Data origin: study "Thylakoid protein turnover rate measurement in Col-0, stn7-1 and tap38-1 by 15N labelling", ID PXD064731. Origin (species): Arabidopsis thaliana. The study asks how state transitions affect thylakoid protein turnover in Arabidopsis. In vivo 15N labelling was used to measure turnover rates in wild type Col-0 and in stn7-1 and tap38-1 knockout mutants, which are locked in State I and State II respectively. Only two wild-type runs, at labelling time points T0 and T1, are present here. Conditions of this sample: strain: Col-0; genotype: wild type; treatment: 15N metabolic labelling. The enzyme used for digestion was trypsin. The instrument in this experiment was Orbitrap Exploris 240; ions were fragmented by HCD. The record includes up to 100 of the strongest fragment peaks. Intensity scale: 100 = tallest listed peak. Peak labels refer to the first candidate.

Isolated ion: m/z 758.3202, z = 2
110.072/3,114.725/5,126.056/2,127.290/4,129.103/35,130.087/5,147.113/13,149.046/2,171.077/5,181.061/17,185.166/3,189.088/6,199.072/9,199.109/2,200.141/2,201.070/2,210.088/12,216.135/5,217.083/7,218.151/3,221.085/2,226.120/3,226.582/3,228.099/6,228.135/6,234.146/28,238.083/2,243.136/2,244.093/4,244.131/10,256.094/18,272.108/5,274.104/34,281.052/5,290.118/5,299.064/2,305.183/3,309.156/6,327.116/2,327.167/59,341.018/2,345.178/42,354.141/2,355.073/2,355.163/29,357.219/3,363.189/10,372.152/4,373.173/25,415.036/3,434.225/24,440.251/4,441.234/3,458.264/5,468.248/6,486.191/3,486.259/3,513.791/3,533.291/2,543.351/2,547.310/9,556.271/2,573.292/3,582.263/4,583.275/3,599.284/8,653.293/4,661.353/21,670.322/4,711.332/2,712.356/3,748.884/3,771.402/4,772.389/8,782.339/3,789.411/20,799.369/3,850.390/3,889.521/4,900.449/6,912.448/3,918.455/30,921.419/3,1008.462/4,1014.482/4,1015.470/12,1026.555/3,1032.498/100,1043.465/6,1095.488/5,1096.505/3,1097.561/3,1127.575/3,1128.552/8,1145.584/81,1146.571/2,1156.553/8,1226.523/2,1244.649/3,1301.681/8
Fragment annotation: y_1 = 147.113, y_5 = 533.291, y_8 = 850.390, y_9 = 921.419, y_10 = 1008.462, y_11 = 1095.488, y_12 = 1226.523, b_3 = 290.118, y_1-H2O = 129.103, y_1-NH3 = 130.087, y_3-H2O = 357.219, y_7-H2O 2+ = 373.173, b_2-H2O = 201.070, b_3-H2O = 272.108
Sequence: MSAMSSASDN[Deamidated]ASDLK (likely)
Observed mass: 1514.626 Da